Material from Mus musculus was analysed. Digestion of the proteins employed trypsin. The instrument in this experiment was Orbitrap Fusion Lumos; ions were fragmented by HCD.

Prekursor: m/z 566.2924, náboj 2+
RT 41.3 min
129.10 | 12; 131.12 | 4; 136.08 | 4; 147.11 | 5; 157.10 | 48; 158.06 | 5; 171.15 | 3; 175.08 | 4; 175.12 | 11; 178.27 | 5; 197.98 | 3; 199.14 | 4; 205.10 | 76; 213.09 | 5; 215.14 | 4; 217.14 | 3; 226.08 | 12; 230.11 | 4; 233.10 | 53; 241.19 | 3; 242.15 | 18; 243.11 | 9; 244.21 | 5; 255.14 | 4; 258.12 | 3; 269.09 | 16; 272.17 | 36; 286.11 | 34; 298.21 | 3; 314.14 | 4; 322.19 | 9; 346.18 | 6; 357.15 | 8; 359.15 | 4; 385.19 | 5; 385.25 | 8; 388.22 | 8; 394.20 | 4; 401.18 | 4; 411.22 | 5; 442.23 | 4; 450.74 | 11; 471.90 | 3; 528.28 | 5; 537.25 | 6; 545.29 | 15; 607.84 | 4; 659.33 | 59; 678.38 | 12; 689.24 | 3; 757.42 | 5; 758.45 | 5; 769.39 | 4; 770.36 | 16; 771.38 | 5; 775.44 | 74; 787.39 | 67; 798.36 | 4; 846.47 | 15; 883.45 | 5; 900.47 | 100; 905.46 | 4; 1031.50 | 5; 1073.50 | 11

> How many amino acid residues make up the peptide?
Residues: 10.

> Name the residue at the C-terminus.
K (lysine).

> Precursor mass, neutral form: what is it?
Computed: 1130.570 Da. Method: (m/z − 1.00728) × 2.

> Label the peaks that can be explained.
y1 +K	147.11
y3 +YT	411.22
y6 +PGL	678.38
y7 +P	775.44
y7²⁺	388.22
y8 +A	846.47
b1 +(+43.01)-N	158.06
b2 +Q	286.11
b3 +A	357.15
y1-H2O	129.10
y3-NH3	394.20
y7-H2O	757.42
b2-NH3	269.09
a2	258.12
int. PPGLY	528.28
imm(Y)	136.08

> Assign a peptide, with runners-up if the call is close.
(+43.01)-NQAPPGLYTK
Reliability: very likely
Also possible: none

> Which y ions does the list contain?
y1, y3, y6, y7 and y8.

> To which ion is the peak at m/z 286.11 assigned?
m/z 286.11: b2, the first 2 residues (NQ), charge 1+.